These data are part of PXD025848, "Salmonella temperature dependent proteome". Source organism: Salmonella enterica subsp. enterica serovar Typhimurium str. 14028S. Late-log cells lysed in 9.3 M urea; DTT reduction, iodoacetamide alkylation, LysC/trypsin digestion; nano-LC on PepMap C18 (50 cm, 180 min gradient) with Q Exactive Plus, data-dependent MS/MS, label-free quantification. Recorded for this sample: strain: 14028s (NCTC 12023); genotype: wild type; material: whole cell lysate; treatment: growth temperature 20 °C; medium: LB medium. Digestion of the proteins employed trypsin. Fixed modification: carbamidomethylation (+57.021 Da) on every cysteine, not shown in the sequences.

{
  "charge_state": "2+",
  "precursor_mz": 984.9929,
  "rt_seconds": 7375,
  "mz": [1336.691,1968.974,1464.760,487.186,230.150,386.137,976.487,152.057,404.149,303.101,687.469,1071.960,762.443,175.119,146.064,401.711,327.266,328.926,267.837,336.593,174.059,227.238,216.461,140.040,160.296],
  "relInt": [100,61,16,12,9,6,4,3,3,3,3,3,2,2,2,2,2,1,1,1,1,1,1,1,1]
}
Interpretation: [Acetyl]-METTKPSFQDVLEFVR (90%)
Formula: C88H137N21O28S
Monoisotopic mass: 1967.9663 Da
Intensity explained: 85%
Bonds covered: 6 of 15
Observed mass: 1967.971 Da
Interpreted peaks: 1336.691 is y11 | 1968.974 is prec | 487.186 is b4-H2O | 230.150 is internal TK | 386.137 is b3-H2O | 976.487 is prec-NH3++ | 404.149 is b3 | 303.101 is b2 | 762.443 is y6 | 175.119 is y1 | 146.064 is a1 | 174.059 is b1